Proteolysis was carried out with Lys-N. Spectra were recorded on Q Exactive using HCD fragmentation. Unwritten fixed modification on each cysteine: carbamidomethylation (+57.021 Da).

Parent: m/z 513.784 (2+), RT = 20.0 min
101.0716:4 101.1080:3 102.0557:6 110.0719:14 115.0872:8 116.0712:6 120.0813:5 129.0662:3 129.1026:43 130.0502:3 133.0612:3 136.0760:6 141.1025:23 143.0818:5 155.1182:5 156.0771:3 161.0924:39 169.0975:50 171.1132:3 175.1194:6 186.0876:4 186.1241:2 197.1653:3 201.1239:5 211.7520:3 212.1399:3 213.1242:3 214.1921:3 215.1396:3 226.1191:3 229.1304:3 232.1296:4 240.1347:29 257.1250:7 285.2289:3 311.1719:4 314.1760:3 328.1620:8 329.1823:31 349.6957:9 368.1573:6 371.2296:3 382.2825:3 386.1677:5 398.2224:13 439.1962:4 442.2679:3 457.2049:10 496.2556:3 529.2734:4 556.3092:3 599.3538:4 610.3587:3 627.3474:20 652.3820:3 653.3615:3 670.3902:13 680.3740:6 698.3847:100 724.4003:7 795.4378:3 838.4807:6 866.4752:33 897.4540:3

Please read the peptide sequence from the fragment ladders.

With m/z 513.784 and charge 2+, the precursor has a neutral mass of 1025.553 Da.

Series: y; read from: C-terminus; start: water plus a proton (19.018):
y2 161.0924: +142.0746 = a gap consistent with A + A
y3 232.1296: +71.0372 = A
y4 329.1823: +97.0527 = P
How far from the last y ion to MH+? 697.38 = a gap (residues unknown)

b ions read from the N-terminal end; the starting point is a proton (1.007):
b? 371.2296: +370.2223 = a gap (residues unknown)
b? 442.2679: +71.0383 = A
b? 556.3092: +114.0413 = a gap consistent with N, or G + G
b? 627.3474: +71.0382 = A
b? 698.3847: +71.0373 = A
b? 795.4378: +97.0531 = P
b? 866.4752: +71.0374 = A
How far from the last b ion to MH+ minus water? 142.07 = a gap consistent with A + A

Together the steps give [370.2223]A[114.0413]AAPA[142.0746], with each open stretch written as its mass.

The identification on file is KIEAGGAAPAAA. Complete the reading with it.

370.2223 Da is KIE, whose residues add up to 370.222.
114.0413 Da is GG, whose residues add up to 114.043.
142.0746 Da is AA, whose residues add up to 142.074.
Total: 1025.551 Da calculated, 1025.553 Da from the precursor.

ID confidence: almost certain
Peak assignments:
101.07,int(AG-CO)
101.11,a1
102.06,immonium E
129.07,int(AG)
141.10,int(AP-CO)
143.08,y2-H2O
161.09,y2
169.10,int(AP)
186.09,int(AGG)
214.19,a2
232.13,y3
240.13,int(AAP)
257.13,int(AGGA)
311.17,y4-H2O
314.18,b7^2
329.18,y4
349.70,b8^2
371.23,b3
398.22,b9^2
442.27,b4
556.31,b6
599.35,a7
627.35,b7
670.39,a8
680.37,b8-H2O
698.38,b8
795.44,b9
838.48,a10
866.48,b10